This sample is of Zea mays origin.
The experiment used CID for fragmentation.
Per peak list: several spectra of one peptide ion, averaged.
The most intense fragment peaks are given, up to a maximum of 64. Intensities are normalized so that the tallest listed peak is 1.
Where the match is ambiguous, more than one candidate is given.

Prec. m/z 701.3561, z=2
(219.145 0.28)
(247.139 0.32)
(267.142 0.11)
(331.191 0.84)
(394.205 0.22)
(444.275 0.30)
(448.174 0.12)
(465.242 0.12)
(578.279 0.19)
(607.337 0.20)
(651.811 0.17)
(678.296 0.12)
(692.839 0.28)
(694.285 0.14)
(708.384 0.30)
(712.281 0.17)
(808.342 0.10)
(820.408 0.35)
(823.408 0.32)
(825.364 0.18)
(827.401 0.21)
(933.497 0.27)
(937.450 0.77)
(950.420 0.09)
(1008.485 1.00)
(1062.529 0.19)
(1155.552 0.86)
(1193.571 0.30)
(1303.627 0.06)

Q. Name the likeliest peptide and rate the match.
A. VFFANDTYLPSK
Certainty: secure, 99%

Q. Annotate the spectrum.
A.
219.145 a2
247.139 b2
331.191 y3
394.205 b3
444.275 y4
448.174 internal FAND
465.242 b4
578.279 y10(2+)
607.337 y5
651.811 y11(2+)
692.839 parent-NH3(2+)
708.384 y6
823.408 y7
937.450 y8
1008.485 y9
1155.552 y10

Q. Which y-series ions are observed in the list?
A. y3, y4, y5, y6, y7, y8, y9, y10 and y11.

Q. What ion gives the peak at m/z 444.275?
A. mz=444.275; ion=y4; description=the last 4 residues (LPSK), charge 1+

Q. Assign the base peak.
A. The peak at m/z 1008.485 comes from y9, that is, the last 9 residues (ANDTYLPSK), charge 1+.

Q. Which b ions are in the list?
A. b2, b3 and b4.